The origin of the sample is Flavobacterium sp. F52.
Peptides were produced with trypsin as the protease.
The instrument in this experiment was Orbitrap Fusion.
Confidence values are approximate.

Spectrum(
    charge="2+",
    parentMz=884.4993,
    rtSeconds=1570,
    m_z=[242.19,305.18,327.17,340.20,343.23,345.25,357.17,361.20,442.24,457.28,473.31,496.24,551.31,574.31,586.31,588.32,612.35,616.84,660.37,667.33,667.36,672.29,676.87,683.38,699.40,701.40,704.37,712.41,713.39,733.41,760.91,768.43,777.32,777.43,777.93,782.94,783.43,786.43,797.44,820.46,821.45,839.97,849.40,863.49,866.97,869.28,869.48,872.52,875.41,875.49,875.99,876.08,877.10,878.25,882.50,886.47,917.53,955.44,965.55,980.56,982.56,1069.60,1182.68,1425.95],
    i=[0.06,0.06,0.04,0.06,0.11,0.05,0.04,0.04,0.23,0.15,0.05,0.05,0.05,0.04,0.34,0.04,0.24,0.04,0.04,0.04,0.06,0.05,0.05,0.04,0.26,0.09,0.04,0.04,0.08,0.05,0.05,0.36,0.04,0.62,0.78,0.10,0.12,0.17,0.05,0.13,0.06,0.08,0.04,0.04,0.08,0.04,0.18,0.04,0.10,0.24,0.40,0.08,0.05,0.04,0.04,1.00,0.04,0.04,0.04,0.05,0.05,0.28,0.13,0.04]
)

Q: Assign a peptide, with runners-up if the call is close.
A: TIKNEISLTGVGLHTGK (0.99)

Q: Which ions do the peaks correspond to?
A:
777.93 → y15++ isotope
777.43 → y15++
875.99 → p-NH3++
768.43 → y8
586.31 → b5
1069.60 → y11
699.40 → b6
612.35 → y6
875.49 → p-H2O++
442.24 → y4
869.48 → y9
786.43 → b7
457.28 → b4
1182.68 → y12
343.23 → b3
782.94 → b15++
713.39 → y14++
305.18 → y3
982.56 → y10
704.37 → y14-H2O++
882.50 → b8-NH3
965.55 → y10-NH3

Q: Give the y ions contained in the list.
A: y3, y4, y6, y8, y9, y10, y11, y12, y14 and y15.

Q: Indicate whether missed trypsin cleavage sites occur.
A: 1, C-terminal to K3.

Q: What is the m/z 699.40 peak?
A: Peak at m/z 699.40, assigned b6: the first 6 residues (TIKNEI), charge 1+.

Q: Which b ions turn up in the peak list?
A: b3, b4, b5, b6, b7 and b15.